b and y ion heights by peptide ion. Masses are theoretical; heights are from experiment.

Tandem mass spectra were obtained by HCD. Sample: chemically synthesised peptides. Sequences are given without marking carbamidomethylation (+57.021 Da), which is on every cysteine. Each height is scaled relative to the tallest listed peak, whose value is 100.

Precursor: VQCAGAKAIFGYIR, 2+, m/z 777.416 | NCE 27
(175.119,17.0) "y1"
(228.134,47.0) "b2"
(288.203,4.0) "y2"
(388.165,24.0) "b3"
(459.202,9.0) "b4"
(508.288,12.0) "y4"
(548.319,2.0) "y10²⁺"
(552.287,2.0) "b11²⁺"
(583.838,7.0) "y11²⁺"
(587.261,12.0) "b6"
(655.356,29.0) "y5"
(663.853,100.0) "y12²⁺"
(715.356,5.0) "b7"
(727.882,37.0) "y13²⁺"
(768.440,61.0) "y6"
(786.393,10.0) "b8"
(839.477,44.0) "y7"
(899.477,11.0) "b9"
(967.572,32.0) "y8"
(1038.609,9.0) "y9"
(1046.545,4.0) "b10"
(1095.631,45.0) "y10"
(1166.668,28.0) "y11"
(1266.630,3.0) "b12"
(1326.699,57.0) "y12"
(1379.714,5.0) "b13"

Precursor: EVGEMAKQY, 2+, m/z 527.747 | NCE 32
(182.081,100.0) "y1"
(229.118,41.4) "b2"
(286.140,10.0) "b3"
(310.140,38.6) "y2"
(320.660,7.1) "y5²⁺"
(415.182,7.1) "b4"
(438.235,68.6) "y3"
(509.272,70.0) "y4"
(617.260,5.7) "b6"
(640.312,72.9) "y5"
(769.355,7.1) "y6"
(826.376,95.7) "y7"
(873.413,12.9) "b8"

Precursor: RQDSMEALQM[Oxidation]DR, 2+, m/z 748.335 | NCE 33
(175.119,100.0) "y1"
(285.167,15.0) "b2"
(290.146,9.0) "y2"
(400.194,93.0) "b3"
(466.219,5.0) "b8²⁺"
(487.226,6.0) "b4"
(618.266,4.0) "b5"
(678.324,5.0) "y5"
(747.309,31.0) "b6"
(749.361,8.0) "y6"
(818.346,22.0) "b7"
(931.430,31.0) "b8"
(1059.489,22.0) "b9"
(1096.476,28.0) "y9"
(1211.503,4.0) "y10"
(1321.551,16.0) "b11"
(1339.562,9.0) "y11"

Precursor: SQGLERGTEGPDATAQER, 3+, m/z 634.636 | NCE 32
(175.119,4.0) "y1"
(216.098,17.0) "b2"
(273.119,5.0) "b3"
(304.162,1.0) "y2"
(432.220,5.0) "y3"
(444.215,9.0) "y8²⁺"
(472.725,2.0) "y9²⁺"
(503.257,12.0) "y4"
(604.305,19.0) "y5"
(675.342,19.0) "y6"
(694.332,5.0) "y13²⁺"
(758.853,10.0) "y14²⁺"
(790.369,11.0) "y7"
(815.395,7.0) "y15²⁺"
(829.416,2.0) "b8"
(843.906,100.0) "y16²⁺"
(887.422,6.0) "y8"
(944.443,8.0) "y9"
(958.459,7.0) "b9"
(1015.480,8.0) "b10"
(1073.486,2.0) "y10"
(1227.560,1.0) "b12"
(1231.555,1.0) "y12"

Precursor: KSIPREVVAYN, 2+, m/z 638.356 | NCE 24
(133.061,33.0) "y1"
(216.134,4.0) "b2"
(296.124,40.0) "y2"
(329.218,11.0) "b3"
(367.161,10.0) "y3"
(405.745,1.0) "b7²⁺"
(455.279,9.0) "b8²⁺"
(466.230,4.0) "y4"
(490.798,33.0) "b9²⁺"
(572.330,100.0) "b10²⁺"
(711.415,1.0) "b6"
(810.483,7.0) "b7"
(909.552,20.0) "b8"
(947.495,27.0) "y8"
(980.589,36.0) "b9"
(1060.579,5.0) "y9"
(1143.652,19.0) "b10"
(1147.611,17.0) "y10"

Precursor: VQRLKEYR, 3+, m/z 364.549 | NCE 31
(175.119,14.0) "y1"
(192.621,1.0) "b3²⁺"
(338.182,28.0) "y2"
(377.732,2.0) "b6²⁺"
(384.235,5.0) "b3"
(432.756,16.0) "y6²⁺"
(467.225,14.0) "y3"
(496.785,100.0) "y7²⁺"
(595.320,4.0) "y4"
(625.414,2.0) "b5"
(708.404,4.0) "y5"

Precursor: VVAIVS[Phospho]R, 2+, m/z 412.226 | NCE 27
(175.119,14.0) "y1"
(199.144,100.0) "b2"
(270.181,22.0) "b3"
(277.639,1.0) "y4²⁺"
(342.117,4.0) "y2"
(362.691,1.0) "y6²⁺"
(383.265,1.0) "b4"
(441.186,5.0) "y3"
(554.270,14.0) "y4"
(625.307,91.0) "y5"
(724.375,16.0) "y6"

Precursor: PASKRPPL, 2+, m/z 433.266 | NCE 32
(169.097,24.0) "b2"
(229.155,7.0) "y2"
(256.129,4.0) "b3"
(305.705,2.0) "y5²⁺"
(326.207,22.0) "y3"
(349.221,11.0) "y6²⁺"
(367.719,1.0) "b7²⁺"
(384.740,23.0) "y7²⁺"
(482.309,12.0) "y4"
(540.325,5.0) "b5"
(610.404,14.0) "y5"
(637.378,3.0) "b6"
(697.436,100.0) "y6"
(768.473,97.0) "y7"

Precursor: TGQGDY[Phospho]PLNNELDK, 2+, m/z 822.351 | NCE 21
(147.113,11.0) "y1"
(262.140,19.0) "y2"
(287.135,23.0) "b3"
(344.156,14.0) "b4"
(375.224,12.0) "y3"
(459.183,24.0) "b5"
(504.266,6.0) "y4"
(618.309,12.0) "y5"
(679.287,7.0) "y11²⁺"
(702.213,50.0) "b6"
(732.352,19.0) "y6"
(743.317,48.0) "y12²⁺"
(771.827,20.0) "y13²⁺"
(912.350,6.0) "b8"
(942.489,100.0) "y8"
(1140.436,4.0) "b10"
(1185.519,37.0) "y9"
(1269.478,5.0) "b11"
(1300.546,18.0) "y10"
(1357.567,53.0) "y11"
(1382.562,6.0) "b12"
(1497.589,7.0) "b13"

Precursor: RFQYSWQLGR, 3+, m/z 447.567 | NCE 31
(173.116,1.0) "y3²⁺"
(175.119,21.0) "y1"
(216.621,6.0) "b3²⁺"
(232.140,36.0) "y2"
(304.177,14.0) "b2"
(341.669,6.0) "b5²⁺"
(345.224,89.0) "y3"
(432.235,80.0) "b3"
(473.283,100.0) "y4"
(595.299,51.0) "b4"
(659.362,64.0) "y5"
(682.331,76.0) "b5"
(746.394,19.0) "y6"
(868.410,13.0) "b6"
(909.458,2.0) "y7"
(996.469,5.0) "b7"

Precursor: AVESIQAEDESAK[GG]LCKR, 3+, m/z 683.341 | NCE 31
(171.113,37.0) "b2"
(175.119,5.0) "y1"
(300.155,7.0) "b3"
(303.214,1.0) "y2"
(387.187,7.0) "b4"
(463.245,7.0) "y3"
(488.771,3.0) "y7²⁺"
(553.293,7.0) "y8²⁺"
(576.329,8.0) "y4"
(610.806,9.0) "y9²⁺"
(675.328,21.0) "y10²⁺"
(710.846,59.0) "y11²⁺"
(774.875,61.0) "y12²⁺"
(818.466,6.0) "y5"
(831.417,33.0) "y13²⁺"
(874.933,69.0) "y14²⁺"
(889.504,3.0) "y6"
(939.455,100.0) "y15²⁺"
(976.536,8.0) "y7"
(988.989,2.0) "y16²⁺"
(1105.578,6.0) "y8"
(1220.605,8.0) "y9"
(1349.648,6.0) "y10"
(1420.685,6.0) "y11"